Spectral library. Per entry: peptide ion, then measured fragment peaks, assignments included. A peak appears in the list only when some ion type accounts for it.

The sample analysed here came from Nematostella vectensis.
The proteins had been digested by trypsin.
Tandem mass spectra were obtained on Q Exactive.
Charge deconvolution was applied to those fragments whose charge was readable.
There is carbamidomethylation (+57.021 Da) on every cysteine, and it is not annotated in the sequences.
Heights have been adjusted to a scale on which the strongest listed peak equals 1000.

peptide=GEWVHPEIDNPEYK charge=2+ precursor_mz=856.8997
1104.517   1000 y9
1241.581   450 y10
609.276   411 b5
373.150   387 b3
159.092   358 imm. W
310.176   322 y2
536.270   282 y4
581.283   248 a5
129.102   220 y1-H2O
1177.527   217 b10
650.312   171 y5
136.076   154 imm. Y
147.113   109 y1
1063.475   96 b9
472.219   92 b4
612.291   92 y10-H2O^2+
1403.626   78 b12
1223.573   73 y10-H2O
130.086   64 y1-NH3
237.134   62 int. VH
1526.719   60 y12
444.221   46 a4
765.337   45 y6
212.102   44 int. NP
423.210   43 int. WVH
235.118   42 int. HP
569.256   42 int. PEIDN
552.760   41 y9^2+
Assignment confidence: confident, 99%